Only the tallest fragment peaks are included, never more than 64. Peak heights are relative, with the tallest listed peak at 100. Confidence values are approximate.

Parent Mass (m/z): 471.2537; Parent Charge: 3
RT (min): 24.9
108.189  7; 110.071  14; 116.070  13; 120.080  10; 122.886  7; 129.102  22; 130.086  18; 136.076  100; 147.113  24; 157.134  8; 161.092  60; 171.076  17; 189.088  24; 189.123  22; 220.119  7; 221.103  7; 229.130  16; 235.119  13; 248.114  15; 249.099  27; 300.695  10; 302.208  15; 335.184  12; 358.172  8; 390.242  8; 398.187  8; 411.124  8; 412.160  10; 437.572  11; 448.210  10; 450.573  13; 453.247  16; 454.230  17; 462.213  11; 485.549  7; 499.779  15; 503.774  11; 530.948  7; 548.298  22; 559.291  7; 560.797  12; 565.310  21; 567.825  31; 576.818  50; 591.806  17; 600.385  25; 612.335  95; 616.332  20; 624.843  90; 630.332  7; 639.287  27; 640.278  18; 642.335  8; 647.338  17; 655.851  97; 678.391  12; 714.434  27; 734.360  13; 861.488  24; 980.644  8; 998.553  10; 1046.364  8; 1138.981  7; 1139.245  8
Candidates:
  TSAGPHFNPLSRK (high)
Elemental formula: C62H98N20O18 | Monoisotopic mass: 1410.7368 Da | Mass error: +1.8 ppm | Bonds covered: 10 of 12 | Protein: Superoxide dismutase [Cu-Zn] (SOD1, P00441) | Position in protein: 59-71 | Taxon: Homo sapiens | Observed mass: 1410.739 Da
Interpreted peaks:
108.189  7 "?"; 110.071  14 "immonium H"; 116.070  13 "?"; 120.080  10 "immonium F"; 122.886  7 "?"; 129.102  22 "y1-H2O"; 130.086  18 "y1-NH3"; 136.076  100 "?"; 147.113  24 "y1"; 157.134  8 "?"; 161.092  60 "a2"; 171.076  17 "b2-H2O"; 189.088  24 "b2"; 189.123  22 "?"; 220.119  7 "?"; 221.103  7 "?"; 229.130  16 "?"; 235.119  13 "PH internal"; 248.114  15 "?"; 249.099  27 "?"; 300.695  10 "y5++"; 302.208  15 "?"; 335.184  12 "?"; 358.172  8 "?"; 390.242  8 "y3"; 398.187  8 "?"; 411.124  8 "?"; 412.160  10 "?"; 437.572  11 "y12+++"; 448.210  10 "?"; 450.573  13 "?"; 453.247  16 "?"; 454.230  17 "?"; 462.213  11 "?"; 485.549  7 "?"; 499.779  15 "y8++"; 503.774  11 "?"; 530.948  7 "?"; 548.298  22 "y9++"; 559.291  7 "?"; 560.797  12 "?"; 565.310  21 "?"; 567.825  31 "?"; 576.818  50 "y10++"; 591.806  17 "?"; 600.385  25 "y5"; 612.335  95 "y11++"; 616.332  20 "?"; 624.843  90 "?"; 630.332  7 "?"; 639.287  27 "?"; 640.278  18 "?"; 642.335  8 "?"; 647.338  17 "y12-NH3++"; 655.851  97 "y12++"; 678.391  12 "?"; 714.434  27 "y6"; 734.360  13 "?"; 861.488  24 "y7"; 980.644  8 "?"; 998.553  10 "y8"; 1046.364  8 "?"; 1138.981  7 "?"; 1139.245  8 "?"

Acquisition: The material is from Homo sapiens. Fragmentation was carried out by HCD.